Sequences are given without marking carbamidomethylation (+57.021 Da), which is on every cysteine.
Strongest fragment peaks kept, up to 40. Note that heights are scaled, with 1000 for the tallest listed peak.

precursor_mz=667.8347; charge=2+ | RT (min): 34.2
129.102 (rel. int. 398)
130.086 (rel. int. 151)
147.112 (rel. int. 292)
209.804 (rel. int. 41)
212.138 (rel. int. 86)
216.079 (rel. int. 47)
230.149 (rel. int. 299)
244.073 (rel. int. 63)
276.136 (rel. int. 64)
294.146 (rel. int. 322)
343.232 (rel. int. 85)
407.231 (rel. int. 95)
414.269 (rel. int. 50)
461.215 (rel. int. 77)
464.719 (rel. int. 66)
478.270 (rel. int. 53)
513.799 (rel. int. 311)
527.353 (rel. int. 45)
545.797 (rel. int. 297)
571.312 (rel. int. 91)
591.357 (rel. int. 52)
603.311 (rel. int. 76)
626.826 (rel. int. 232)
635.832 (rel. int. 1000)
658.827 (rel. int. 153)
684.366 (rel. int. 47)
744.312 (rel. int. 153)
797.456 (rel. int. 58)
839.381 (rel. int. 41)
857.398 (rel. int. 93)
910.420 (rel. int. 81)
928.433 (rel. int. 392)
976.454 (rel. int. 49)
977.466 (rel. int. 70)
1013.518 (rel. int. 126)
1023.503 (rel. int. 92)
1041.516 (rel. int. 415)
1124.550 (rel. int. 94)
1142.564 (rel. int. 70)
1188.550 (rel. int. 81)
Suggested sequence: EN[Deamidated]LDRDIALM[Oxidation]K (98%)
Molecular formula: C55H95N15O21S; Precursor mass error: +0.1 ppm; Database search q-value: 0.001; Taxon: Homo sapiens; Precursor neutral mass: 1333.655 Da; Residues the ladder does not order: L3-D6
Identified fragments: 129.102 is y_1-18, 130.086 is y_1-17, 147.112 is y_1, 230.149 is y_2-64, 276.136 is y_2-18, 294.146 is y_2, 343.232 is y_3-64, 407.231 is y_3, 414.269 is y_4-64, 464.719 is b_8(2+), 478.270 is y_4, 513.799 is y_9-64(2+), 527.353 is y_5-64, 545.797 is y_9(2+), 571.312 is y_10-64(2+), 591.357 is y_5, 603.311 is y_10(2+), 635.832 is precursor-64(2+), 658.827 is precursor-18(2+), 744.312 is b_6, 839.381 is b_7-18, 857.398 is b_7, 910.420 is b_8-18, 928.433 is b_8, 1013.518 is a_9, 1023.503 is b_9-18, 1041.516 is b_9, 1124.550 is b_10-64, 1188.550 is b_10

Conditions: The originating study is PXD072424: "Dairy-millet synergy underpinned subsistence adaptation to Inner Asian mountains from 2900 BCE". The sample was taken from Homo sapiens. Sample details: material: dental calculus; extract: EDTA demineralization, FASP tryptic digest. The protease here was trypsin. Acquisition instrument: Q Exactive HF.